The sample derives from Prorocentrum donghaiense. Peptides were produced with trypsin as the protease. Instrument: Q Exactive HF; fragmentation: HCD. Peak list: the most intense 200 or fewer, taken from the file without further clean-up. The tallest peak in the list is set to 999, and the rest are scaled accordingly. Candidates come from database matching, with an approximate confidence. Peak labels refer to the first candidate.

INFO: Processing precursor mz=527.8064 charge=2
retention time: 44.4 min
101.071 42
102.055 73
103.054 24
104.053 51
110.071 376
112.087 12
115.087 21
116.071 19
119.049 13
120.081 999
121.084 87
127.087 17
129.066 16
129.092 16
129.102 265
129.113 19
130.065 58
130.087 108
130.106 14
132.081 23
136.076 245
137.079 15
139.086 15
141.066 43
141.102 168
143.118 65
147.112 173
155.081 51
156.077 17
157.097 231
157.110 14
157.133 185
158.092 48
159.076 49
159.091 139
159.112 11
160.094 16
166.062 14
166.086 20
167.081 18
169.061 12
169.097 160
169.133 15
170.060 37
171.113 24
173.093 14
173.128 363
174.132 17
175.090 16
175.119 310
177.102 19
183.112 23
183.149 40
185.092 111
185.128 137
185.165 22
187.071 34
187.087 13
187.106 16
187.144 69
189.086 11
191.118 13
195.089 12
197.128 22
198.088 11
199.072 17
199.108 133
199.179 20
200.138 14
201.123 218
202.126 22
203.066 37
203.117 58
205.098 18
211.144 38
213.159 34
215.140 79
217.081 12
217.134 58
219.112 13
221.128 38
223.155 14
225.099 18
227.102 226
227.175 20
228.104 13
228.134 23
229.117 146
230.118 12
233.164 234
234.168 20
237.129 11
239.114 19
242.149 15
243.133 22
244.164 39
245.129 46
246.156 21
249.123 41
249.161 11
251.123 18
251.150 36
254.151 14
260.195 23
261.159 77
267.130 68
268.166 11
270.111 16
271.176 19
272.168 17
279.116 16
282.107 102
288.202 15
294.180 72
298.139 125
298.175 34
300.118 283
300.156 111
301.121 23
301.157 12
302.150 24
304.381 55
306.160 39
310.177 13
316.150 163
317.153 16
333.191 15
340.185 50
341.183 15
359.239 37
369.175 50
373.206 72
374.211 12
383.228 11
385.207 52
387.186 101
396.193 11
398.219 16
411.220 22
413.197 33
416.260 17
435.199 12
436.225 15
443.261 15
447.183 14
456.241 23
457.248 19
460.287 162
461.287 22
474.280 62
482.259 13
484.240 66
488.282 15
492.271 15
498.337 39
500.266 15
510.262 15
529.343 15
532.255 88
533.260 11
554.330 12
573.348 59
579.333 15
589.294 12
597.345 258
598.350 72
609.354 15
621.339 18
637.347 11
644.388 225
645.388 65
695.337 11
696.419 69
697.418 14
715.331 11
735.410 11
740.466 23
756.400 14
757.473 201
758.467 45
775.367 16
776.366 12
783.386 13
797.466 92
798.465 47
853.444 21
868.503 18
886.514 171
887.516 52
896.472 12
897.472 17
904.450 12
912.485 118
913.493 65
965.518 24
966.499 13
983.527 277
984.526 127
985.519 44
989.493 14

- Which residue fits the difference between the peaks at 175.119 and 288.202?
  With a residue mass of 113.084, leucine or isoleucine (L/I) matches the gap of 113.083.

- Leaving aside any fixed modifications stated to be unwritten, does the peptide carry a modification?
  No, nothing to report.

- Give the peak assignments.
  175.12 y1 +R
288.20 y2 +L
474.28 y3 +W
573.35 y4 +V
644.39 y5 +A
757.47 y6 +L
886.51 y7 +E
169.10 b2 +AP
298.14 b3 +E
411.22 b4 +L
482.26 b5 +A
157.11 y1-H2O
158.09 y1-NH3
271.18 y2-NH3
868.50 y7-H2O
141.10 a2
383.23 a4
102.06 immonium E
112.09 immonium R-NH3
129.11 immonium R
159.09 immonium W
160.09 immonium W 13C
645.39 y5 13C
887.52 y7 13C

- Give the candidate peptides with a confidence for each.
  APELAVWLR 0.98

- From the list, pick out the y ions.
  y1, y2, y3, y4, y5, y6 and y7.

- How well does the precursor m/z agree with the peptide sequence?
  Calc. m/z 527.8058, error +1.1 ppm.

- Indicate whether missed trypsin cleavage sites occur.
  Zero.